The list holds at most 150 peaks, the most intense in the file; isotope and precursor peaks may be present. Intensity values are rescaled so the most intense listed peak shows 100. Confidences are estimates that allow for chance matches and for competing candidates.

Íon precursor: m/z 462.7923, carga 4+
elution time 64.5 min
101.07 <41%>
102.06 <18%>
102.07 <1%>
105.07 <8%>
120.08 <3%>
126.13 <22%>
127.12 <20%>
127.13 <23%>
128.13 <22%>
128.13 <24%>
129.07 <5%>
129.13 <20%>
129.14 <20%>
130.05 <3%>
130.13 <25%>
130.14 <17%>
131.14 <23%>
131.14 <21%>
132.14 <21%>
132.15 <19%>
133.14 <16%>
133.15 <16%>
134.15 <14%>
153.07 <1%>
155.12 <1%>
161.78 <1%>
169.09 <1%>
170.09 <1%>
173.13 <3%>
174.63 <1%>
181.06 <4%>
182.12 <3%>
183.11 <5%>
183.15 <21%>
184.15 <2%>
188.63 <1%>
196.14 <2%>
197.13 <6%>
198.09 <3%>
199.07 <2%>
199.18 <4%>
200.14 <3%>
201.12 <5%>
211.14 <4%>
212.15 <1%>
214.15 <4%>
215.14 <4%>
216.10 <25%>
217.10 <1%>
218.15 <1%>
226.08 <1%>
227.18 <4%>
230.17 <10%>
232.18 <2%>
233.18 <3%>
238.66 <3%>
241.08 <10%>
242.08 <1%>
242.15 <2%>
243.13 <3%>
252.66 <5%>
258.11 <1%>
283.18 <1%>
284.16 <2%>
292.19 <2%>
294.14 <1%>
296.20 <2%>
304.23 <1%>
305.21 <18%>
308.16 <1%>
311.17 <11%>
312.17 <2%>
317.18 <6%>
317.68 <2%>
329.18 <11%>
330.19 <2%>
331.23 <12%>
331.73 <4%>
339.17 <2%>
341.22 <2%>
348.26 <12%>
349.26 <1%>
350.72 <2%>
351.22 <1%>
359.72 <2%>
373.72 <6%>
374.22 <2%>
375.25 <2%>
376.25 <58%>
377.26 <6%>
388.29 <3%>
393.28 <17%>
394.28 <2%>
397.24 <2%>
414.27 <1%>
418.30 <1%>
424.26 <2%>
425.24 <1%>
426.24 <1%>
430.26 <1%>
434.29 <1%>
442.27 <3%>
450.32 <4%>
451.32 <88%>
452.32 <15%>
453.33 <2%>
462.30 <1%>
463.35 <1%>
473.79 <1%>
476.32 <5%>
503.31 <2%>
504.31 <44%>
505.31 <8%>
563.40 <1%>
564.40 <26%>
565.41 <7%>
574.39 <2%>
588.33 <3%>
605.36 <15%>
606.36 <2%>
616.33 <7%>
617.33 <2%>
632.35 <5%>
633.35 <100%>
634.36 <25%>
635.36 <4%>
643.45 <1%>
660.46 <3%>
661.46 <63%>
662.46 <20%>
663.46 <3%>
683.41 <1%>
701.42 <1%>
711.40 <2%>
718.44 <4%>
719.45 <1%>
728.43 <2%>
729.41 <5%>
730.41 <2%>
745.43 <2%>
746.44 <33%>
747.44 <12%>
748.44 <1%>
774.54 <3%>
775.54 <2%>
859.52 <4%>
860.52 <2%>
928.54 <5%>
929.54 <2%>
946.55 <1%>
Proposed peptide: (+304.21)-AQEILSQLPIK(+304.21)
Conf.: near certain, 99%
Runners-up: nothing close
Molecular formula: C72[13C]14H148N16[15N]4O23; Calculated monoisotopic mass: 1847.1377 Da; Mass error: +1.3 ppm; Source protein: Glutaredoxin-1 (GLRX, P35754); Position in protein: 29-39; Organism: Homo sapiens; Measured neutral mass: 1847.140 Da; Residues whose order the peaks leave open: none
Annotated peaks:
101.07 → immonium Q
102.06 → immonium E
102.07 → immonium Q iso1
126.13 → reporter
127.12 → reporter
127.13 → reporter
128.13 → reporter
128.13 → reporter
129.13 → reporter
129.14 → reporter
130.13 → reporter
130.14 → reporter
131.14 → reporter
131.14 → reporter
132.14 → reporter
132.15 → reporter
133.14 → reporter
133.15 → reporter
134.15 → reporter
173.13 → LS-CO internal
183.11 → LS-H2O internal
183.15 → LP-CO internal
184.15 → LP-CO internal iso1
198.09 → SQ-H2O internal
199.18 → IL-CO internal
201.12 → LS internal
211.14 → LP internal
212.15 → LP internal iso1
214.15 → QL-CO internal
215.14 → EI-CO internal
216.10 → SQ internal
217.10 → SQ internal iso1
227.18 → IL internal
242.15 → QL internal
243.13 → EI internal
258.11 → QE internal
305.21 → intact tag
311.17 → LSQ-H2O internal
312.17 → LSQ-H2O internal iso1
329.18 → LSQ internal
330.19 → LSQ internal iso1
331.23 → y3++
331.73 → y3++ iso1
348.26 → a1
349.26 → a1 iso1
376.25 → b1
377.26 → b1 iso1
426.24 → SQLP internal
434.29 → y1-NH3
442.27 → ILSQ internal
451.32 → y1
452.32 → y1 iso1
453.33 → y1 iso2
476.32 → a2
504.31 → b2
505.31 → b2 iso1
564.40 → y2
565.41 → y2 iso1
605.36 → a3
606.36 → a3 iso1
616.33 → b3-NH3
617.33 → b3-NH3 iso1
633.35 → b3
634.36 → b3 iso1
635.36 → b3 iso2
643.45 → y3-H2O
661.46 → y3
662.46 → y3 iso1
663.46 → y3 iso2
718.44 → a4
719.45 → a4 iso1
728.43 → b4-H2O
729.41 → b4-NH3
730.41 → b4-NH3 iso1
746.44 → b4
747.44 → b4 iso1
748.44 → b4 iso2
774.54 → y4
775.54 → y4 iso1
859.52 → b5
860.52 → b5 iso1
928.54 → b6-H2O
929.54 → b6-H2O iso1
946.55 → b6

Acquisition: The sample was sourced from Homo sapiens. Sample conditions: strain: PC3; fraction: 17. Protease for the digest: trypsin. Tandem mass spectra were obtained on Q Exactive by means of HCD fragmentation.